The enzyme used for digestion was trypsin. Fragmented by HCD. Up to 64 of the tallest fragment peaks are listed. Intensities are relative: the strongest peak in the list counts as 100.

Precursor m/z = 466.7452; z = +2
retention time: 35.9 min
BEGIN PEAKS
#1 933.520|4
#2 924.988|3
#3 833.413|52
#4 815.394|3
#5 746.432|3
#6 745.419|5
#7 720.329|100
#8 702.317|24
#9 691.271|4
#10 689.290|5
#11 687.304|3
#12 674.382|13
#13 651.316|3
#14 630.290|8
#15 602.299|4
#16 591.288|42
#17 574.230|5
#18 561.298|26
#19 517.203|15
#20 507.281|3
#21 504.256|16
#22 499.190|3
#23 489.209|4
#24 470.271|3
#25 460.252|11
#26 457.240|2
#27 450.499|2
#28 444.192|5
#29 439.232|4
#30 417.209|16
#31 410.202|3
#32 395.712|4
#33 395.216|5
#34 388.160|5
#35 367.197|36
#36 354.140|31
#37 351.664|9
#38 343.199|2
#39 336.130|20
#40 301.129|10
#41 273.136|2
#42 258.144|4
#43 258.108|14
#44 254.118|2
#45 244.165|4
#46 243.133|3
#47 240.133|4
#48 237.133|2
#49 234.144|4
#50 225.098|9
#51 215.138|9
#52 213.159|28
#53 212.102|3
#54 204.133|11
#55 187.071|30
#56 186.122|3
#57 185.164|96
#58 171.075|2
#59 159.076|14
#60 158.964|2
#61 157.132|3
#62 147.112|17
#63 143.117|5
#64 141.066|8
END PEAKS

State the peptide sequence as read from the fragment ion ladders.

The precursor is at m/z 466.7452, its charge is 2+, and its neutral mass is 931.476 Da.

We read the y series from the C-terminus, starting from water plus a proton (19.018):
y1 147.112: +128.094 = K
y2 204.133: +57.021 = G
y3 367.197: +163.064 = Y
y4 504.256: +137.059 = H
y5 591.288: +87.032 = S
y6 720.329: +129.041 = E
y7 833.413: +113.084 = L/I
Between the last y ion and the whole peptide (MH+): 99.07 = V

Matched peptide: VLESHYGK. Calculated mass: 931.476 Da. The masses do not tell L from I, so that choice is not read from the ladders.

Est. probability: 0.99
Fragment assignments: [(147.11, "y1"), (185.16, "a2"), (186.12, "y2-H2O"), (204.13, "y2"), (213.16, "b2"), (215.14, "internal-LE-CO"), (225.10, "internal-SH"), (243.13, "internal-LE"), (273.14, "internal-HY-CO"), (301.13, "internal-HY"), (336.13, "internal-ESH-H2O"), (351.66, "y6-H2O(2+)"), (354.14, "internal-ESH"), (367.20, "y3"), (388.16, "internal-SHY"), (417.21, "y7(2+)"), (504.26, "y4"), (517.20, "internal-ESHY"), (591.29, "y5"), (702.32, "y6-H2O"), (720.33, "y6"), (833.41, "y7")]